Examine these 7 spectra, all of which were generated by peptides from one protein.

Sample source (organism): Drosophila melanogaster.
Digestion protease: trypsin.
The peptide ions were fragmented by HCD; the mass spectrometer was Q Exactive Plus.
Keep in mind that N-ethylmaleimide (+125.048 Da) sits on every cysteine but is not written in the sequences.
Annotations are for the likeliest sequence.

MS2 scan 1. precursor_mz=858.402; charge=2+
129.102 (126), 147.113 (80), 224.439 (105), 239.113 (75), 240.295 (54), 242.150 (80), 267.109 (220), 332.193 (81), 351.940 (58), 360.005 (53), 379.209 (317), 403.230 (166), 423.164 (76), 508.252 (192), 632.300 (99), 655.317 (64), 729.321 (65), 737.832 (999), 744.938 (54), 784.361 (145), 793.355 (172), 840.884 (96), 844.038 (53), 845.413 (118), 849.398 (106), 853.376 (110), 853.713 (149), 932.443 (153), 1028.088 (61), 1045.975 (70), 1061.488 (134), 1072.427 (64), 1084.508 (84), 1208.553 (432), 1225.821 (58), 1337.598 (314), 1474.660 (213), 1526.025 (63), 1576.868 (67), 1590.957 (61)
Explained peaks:
- 147.113: y(1)
- 332.193: y(3)
- 403.230: y(4)
- 632.300: y(6)
- 845.413: y(8)
- 932.443: y(9)
- 1061.488: y(10)
- 1208.553: y(11)
- 1337.598: y(12)
- 1474.660: y(13)
- 737.832: y(13)++
- 242.150: b(2)
- 379.209: b(3)
- 508.252: b(4)
- 655.317: b(5)
- 784.361: b(6)
- 1084.508: b(9)
- 129.102: y(1)-H2O
- 729.321: y(13)-NH3++
- 793.355: y(14)-NH3++
- 849.398: parent-H2O++
- 239.113: int(HE-CO)
- 267.109: int(HE)
Possible peptides:
- IQHEFESNVNDANAK	99%

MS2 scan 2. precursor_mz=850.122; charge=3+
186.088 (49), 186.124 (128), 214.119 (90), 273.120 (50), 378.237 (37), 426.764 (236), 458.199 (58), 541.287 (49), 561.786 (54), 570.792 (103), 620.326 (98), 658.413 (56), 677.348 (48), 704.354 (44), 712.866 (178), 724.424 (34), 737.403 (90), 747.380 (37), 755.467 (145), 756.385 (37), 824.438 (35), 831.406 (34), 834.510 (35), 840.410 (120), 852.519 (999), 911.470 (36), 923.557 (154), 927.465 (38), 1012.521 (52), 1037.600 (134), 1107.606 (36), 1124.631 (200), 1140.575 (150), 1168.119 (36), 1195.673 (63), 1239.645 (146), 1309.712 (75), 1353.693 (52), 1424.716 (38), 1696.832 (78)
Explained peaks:
- 658.413: y(6)
- 755.467: y(7)
- 378.237: y(7)++
- 852.519: y(8)
- 426.764: y(8)++
- 923.557: y(9)
- 1037.600: y(10)
- 1124.631: y(11)
- 1195.673: y(12)
- 1309.712: y(13)
- 1168.119: y(23)++
- 214.119: b(2)
- 541.287: b(5)
- 737.403: b(7)
- 824.438: b(8)
- 911.470: b(9)
- 1012.521: b(10)
- 1140.575: b(11)
- 570.792: b(11)++
- 1239.645: b(12)
- 620.326: b(12)++
- 1353.693: b(13)
- 677.348: b(13)++
- 1424.716: b(14)
- 712.866: b(14)++
- 756.385: b(15)++
- 1696.832: b(17)
- 834.510: y(8)-H2O
- 1107.606: y(11)-NH3
- 561.786: b(11)-H2O++
- 704.354: b(14)-NH3++
- 747.380: b(15)-H2O++
- 840.410: b(17)-NH3++
- 186.124: a(2)
- 186.088: int(NA)
- 273.120: int(NAS)
Possible peptides:
- NVGNRPVSSTQVNASNAPPPTSLLK	99%

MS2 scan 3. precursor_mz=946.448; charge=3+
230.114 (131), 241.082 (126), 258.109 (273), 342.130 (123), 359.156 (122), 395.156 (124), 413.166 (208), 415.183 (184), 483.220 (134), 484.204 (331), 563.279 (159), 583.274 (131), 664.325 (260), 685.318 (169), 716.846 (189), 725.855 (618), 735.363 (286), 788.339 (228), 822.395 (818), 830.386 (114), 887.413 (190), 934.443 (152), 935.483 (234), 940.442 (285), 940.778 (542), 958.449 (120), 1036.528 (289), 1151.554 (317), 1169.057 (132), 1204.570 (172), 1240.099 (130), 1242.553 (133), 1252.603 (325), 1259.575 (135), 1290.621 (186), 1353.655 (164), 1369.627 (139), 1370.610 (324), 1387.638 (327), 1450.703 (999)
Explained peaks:
- 563.279: y(5)
- 664.325: y(6)
- 735.363: y(7)
- 822.395: y(8)
- 935.483: y(9)
- 1036.528: y(10)
- 1151.554: y(11)
- 1252.603: y(12)
- 1353.655: y(13)
- 1450.703: y(14)
- 725.855: y(14)++
- 940.442: y(18)++
- 1169.057: y(22)++
- 1204.570: y(23)++
- 1240.099: y(24)++
- 1290.621: y(25)++
- 258.109: b(2)
- 359.156: b(3)
- 958.449: b(9)
- 1259.575: b(12)
- 1387.638: b(13)
- 716.846: y(14)-H2O++
- 241.082: b(2)-NH3
- 342.130: b(3)-NH3
- 413.166: b(4)-NH3
- 483.220: b(5)-H2O
- 484.204: b(5)-NH3
- 583.274: b(6)-NH3
- 1242.553: b(12)-NH3
- 1369.627: b(13)-H2O
- 1370.610: b(13)-NH3
- 685.318: b(13)-H2O++
- 230.114: a(2)
- 940.778: parent-NH3+++
- 415.183: int(PTTD)
Possible peptides:
- QETAAVDDKETAQPTTDTLSATSNNTK	99%

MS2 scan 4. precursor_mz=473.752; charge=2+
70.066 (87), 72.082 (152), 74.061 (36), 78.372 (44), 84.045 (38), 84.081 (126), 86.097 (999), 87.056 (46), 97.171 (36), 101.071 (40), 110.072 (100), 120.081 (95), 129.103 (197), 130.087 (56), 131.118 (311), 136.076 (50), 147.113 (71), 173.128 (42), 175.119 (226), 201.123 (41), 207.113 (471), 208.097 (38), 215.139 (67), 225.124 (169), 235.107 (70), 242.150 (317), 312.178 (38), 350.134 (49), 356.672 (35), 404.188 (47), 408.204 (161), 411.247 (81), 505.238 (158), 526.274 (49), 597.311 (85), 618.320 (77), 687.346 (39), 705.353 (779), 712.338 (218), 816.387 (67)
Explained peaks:
- 175.119: y(1)
- 404.188: y(3)
- 505.238: y(4)
- 618.320: y(5)
- 705.353: y(6)
- 242.150: b(2)
- 687.346: y(6)-H2O
- 816.387: y(7)-NH3
- 408.204: y(7)-H2O++
- 225.124: b(2)-NH3
- 173.128: int(SL-CO)
- 201.123: int(SL)
- 215.139: int(LT)
- 74.061: T immonium
- 84.045: Q-NH3 immonium
- 86.097: L/I immonium
- 87.056: N immonium
- 101.071: Q immonium
Possible peptides:
- LQSLTNDR	99%

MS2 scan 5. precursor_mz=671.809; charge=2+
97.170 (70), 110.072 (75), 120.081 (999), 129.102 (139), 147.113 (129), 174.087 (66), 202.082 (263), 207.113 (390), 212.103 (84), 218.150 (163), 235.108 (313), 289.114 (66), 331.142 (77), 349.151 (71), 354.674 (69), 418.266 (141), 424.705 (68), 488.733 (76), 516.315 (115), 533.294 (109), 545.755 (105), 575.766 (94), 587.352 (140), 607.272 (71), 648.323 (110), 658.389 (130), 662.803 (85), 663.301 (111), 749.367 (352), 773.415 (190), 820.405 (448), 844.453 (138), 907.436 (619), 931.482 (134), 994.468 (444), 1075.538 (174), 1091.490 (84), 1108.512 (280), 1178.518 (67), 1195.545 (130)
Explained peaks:
- 147.113: y(1)
- 218.150: y(2)
- 418.266: y(4)
- 533.294: y(5)
- 648.323: y(6)
- 749.367: y(7)
- 820.405: y(8)
- 907.436: y(9)
- 994.468: y(10)
- 1108.512: y(11)
- 1195.545: y(12)
- 235.108: b(2)
- 349.151: b(3)
- 129.102: y(1)-H2O
- 488.733: y(10)-H2O++
- 1091.490: y(11)-NH3
- 545.755: y(11)-H2O++
- 331.142: b(3)-H2O
- 207.113: a(2)
- 662.803: parent-H2O++
- 663.301: parent-NH3++
- 174.087: int(SN-CO)
- 202.082: int(SN)
- 289.114: int(SNS)
- 120.081: F immonium
Possible peptides:
- FSNSSATDDSIAK	99%
Likely co-fragmented peptide: HGKNEAAASAGSSADAAAANIK (3+), giving y(5) 516.315, y(6) 587.352, y(7) 658.389, y(8) 773.415, y(9) 844.453, y(10) 931.482, y(12) 1075.538

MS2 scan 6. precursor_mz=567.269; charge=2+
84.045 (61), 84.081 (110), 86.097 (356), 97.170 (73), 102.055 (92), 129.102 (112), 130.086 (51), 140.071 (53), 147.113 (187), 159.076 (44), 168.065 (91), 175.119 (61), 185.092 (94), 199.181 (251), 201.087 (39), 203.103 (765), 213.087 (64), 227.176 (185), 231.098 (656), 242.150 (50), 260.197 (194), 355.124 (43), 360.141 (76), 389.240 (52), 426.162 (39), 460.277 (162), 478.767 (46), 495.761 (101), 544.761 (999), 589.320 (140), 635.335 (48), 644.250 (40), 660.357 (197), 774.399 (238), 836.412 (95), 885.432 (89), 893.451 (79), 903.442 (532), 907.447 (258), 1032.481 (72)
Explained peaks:
- 147.113: y(1)
- 260.197: y(2)
- 389.240: y(3)
- 460.277: y(4)
- 589.320: y(5)
- 660.357: y(6)
- 774.399: y(7)
- 903.442: y(8)
- 1032.481: y(9)
- 231.098: b(2)
- 360.141: b(3)
- 129.102: y(1)-H2O
- 130.086: y(1)-NH3
- 885.432: y(8)-H2O
- 213.087: b(2)-H2O
- 203.103: a(2)
- 201.087: int(AE)
- 84.045: E-H2O immonium
- 84.081: K-NH3 immonium
- 86.097: L/I immonium
- 102.055: E immonium
Possible peptides:
- TEENAEAEIK	99%

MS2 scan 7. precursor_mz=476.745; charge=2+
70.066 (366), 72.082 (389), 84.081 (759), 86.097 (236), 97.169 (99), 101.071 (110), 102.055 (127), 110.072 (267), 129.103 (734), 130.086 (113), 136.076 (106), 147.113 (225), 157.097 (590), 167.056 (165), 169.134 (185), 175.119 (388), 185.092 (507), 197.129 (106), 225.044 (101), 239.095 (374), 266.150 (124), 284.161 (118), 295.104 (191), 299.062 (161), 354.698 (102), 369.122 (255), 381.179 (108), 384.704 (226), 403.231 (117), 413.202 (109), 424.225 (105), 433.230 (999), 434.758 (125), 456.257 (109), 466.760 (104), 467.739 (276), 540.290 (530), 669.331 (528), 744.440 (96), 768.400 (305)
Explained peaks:
- 175.119: y(1)
- 403.231: y(3)
- 540.290: y(4)
- 669.331: y(5)
- 768.400: y(6)
- 384.704: y(6)++
- 433.230: y(7)++
- 185.092: b(2)
- 284.161: b(3)
- 413.202: b(4)
- 424.225: y(7)-H2O++
- 266.150: b(3)-H2O
- 157.097: a(2)
- 467.739: parent-H2O++
- 169.134: int(PV-CO)
- 197.129: int(PV)
- 70.066: P immonium
- 72.082: V immonium
- 102.055: E immonium
- 110.072: H immonium
Possible peptides:
- SPVEHVER	99%

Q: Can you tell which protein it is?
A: Eukaryotic translation initiation factor 4G2, isoform A (eIF4G2, Q9VCH1).